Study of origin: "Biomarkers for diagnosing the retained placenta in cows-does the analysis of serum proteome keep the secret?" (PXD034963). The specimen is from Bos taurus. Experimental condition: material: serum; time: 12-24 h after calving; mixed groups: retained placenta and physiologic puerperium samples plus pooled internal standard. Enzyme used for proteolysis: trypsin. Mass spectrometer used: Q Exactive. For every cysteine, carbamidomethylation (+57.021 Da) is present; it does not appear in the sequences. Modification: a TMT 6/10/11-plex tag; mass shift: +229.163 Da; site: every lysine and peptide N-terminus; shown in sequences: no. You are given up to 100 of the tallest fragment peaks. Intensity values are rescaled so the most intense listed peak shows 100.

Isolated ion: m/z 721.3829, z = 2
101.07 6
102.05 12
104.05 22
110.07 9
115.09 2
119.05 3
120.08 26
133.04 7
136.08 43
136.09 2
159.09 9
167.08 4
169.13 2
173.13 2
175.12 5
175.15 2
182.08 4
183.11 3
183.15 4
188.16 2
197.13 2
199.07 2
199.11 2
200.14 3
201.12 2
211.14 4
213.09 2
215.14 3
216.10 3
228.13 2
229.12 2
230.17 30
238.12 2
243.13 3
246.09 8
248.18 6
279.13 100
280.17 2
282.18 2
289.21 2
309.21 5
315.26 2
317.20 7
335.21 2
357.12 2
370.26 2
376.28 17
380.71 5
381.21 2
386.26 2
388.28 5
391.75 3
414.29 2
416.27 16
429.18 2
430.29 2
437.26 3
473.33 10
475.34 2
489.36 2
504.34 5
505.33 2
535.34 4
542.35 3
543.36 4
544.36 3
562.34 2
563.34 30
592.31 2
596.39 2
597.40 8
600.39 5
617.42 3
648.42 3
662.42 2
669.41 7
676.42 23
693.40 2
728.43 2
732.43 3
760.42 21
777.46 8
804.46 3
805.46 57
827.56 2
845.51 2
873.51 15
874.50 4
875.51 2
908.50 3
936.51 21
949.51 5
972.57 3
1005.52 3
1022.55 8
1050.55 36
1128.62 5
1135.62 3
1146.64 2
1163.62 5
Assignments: 182.08 = y1 +Y | 279.13 = y2 +P | 317.20 = b1 +S | 416.27 = b2 +V | 563.34 = b3 +F | 676.42 = b4 +L | 805.46 = b5 +E | 936.51 = b6 +M | 1050.55 = b7 +N | 1163.62 = b8 +I | 289.21 = a1 | 388.28 = a2 | 535.34 = a3 | 648.42 = a4 | 777.46 = a5 | 1022.55 = a7 | 183.15 = internal-IP-28 | 200.14 = internal-NI-28 | 211.14 = internal-IP | 215.14 = internal-LE-28 | 228.13 = internal-NI | 243.13 = internal-LE | 246.09 = internal-MN | 102.05 = imm. E | 104.05 = imm. M | 120.08 = imm. F | 136.08 = imm. Y | 230.17 = tag ion
Proposed peptide: SVFLEMNIPY
Chance of being right: 0.99
PTMs: only the fixed ones
Molecular formula: C65[13C]4H105N12[15N]O18S
Theoretical neutral mass: 1440.7526 Da
Precursor error: -0.9 ppm
Bond coverage: 9 of 9
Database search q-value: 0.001
Protein: Complement component 5 (C5, A0A0F6QMJ3)
Position in protein: 822-831
Species: Bos taurus
Observed mass: 1440.751 Da
Cleavage: one end was not made by the enzyme
Order not fixed by the main ion series: none